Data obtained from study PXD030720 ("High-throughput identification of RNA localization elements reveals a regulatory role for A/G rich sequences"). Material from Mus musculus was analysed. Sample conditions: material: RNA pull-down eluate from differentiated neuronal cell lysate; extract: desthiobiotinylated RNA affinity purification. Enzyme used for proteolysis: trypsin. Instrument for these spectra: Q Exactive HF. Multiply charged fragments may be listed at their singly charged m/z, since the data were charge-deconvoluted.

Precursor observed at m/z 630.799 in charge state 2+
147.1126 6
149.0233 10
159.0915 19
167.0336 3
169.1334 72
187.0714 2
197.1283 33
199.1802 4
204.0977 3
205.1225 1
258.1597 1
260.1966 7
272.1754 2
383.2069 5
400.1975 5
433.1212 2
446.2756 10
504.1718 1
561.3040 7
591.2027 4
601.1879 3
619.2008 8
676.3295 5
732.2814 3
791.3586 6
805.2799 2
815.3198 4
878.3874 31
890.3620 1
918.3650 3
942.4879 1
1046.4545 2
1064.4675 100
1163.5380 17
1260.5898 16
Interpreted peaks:
1064.4675  y8
169.1334  a2
197.1283  b2
878.3874  y7
159.0915  W immonium
1163.5380  y9
1260.5898  p
446.2756  y3
260.1966  y2
561.3040  y4
147.1126  y1
791.3586  y6
676.3295  y5
383.2069  b3
815.3198  b7
1046.4545  y8-H2O
433.1212  int SDDD
504.1718  int WSDD
Candidate: PVWSDDDWLK
Est. probability: 0.99
PTMs: none; Molecular formula: C59H81N13O18; Calculated mass: 1259.5823 Da; Intensity explained: 86%; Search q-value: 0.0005; Species: Mus musculus; Precursor neutral mass: 1259.583 Da; Order not fixed by the main ion series: none